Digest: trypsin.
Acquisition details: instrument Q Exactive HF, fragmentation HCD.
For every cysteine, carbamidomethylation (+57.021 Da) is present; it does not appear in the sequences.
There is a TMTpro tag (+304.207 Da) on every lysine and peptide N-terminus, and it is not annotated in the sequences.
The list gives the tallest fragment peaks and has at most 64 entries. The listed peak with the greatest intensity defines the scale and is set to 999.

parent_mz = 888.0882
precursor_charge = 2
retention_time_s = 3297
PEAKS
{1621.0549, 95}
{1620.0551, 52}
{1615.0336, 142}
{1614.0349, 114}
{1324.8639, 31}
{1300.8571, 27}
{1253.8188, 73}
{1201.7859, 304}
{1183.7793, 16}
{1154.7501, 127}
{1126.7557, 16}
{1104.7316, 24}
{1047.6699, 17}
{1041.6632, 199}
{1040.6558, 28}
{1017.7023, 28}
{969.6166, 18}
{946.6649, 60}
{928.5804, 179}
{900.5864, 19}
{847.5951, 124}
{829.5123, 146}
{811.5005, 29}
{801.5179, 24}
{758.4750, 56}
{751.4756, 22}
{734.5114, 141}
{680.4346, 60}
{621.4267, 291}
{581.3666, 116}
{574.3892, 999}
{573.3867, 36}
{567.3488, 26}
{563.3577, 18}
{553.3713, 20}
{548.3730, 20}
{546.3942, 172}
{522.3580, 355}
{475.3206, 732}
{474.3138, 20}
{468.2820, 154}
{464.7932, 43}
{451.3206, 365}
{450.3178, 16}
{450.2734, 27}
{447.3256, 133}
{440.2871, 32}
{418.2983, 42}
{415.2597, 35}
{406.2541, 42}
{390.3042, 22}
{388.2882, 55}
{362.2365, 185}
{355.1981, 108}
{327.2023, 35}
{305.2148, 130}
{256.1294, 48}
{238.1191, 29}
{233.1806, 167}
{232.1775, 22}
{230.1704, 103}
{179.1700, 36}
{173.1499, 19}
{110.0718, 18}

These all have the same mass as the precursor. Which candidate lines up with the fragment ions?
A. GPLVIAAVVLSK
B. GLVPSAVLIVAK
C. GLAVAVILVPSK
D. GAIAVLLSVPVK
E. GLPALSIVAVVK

B
In terms of matched b and y ions, the counts are 4 for A, 20 for B, 5 for C, 3 for D and 5 for E.

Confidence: very strong, 99%
Labelled peaks:
238.1191 internal PSA-H2O
256.1294 internal PSA
305.2148 whole tag
355.1981 internal VPSA
362.2365 b1
447.3256 a2
451.3206 y1
468.2820 internal PSAVL
475.3206 b2
522.3580 y2
546.3942 a3
574.3892 b3
581.3666 internal PSAVLI
621.4267 y3
734.5114 y4
758.4750 b5
801.5179 a6
811.5005 b6-H2O
829.5123 b6
847.5951 y5
900.5864 a7
928.5804 b7
946.6649 y6
1017.7023 y7
1041.6632 b8
1104.7316 y8
1126.7557 a9
1154.7501 b9
1183.7793 y9-H2O
1201.7859 y9
1253.8188 b10
1300.8571 y10
1324.8639 b11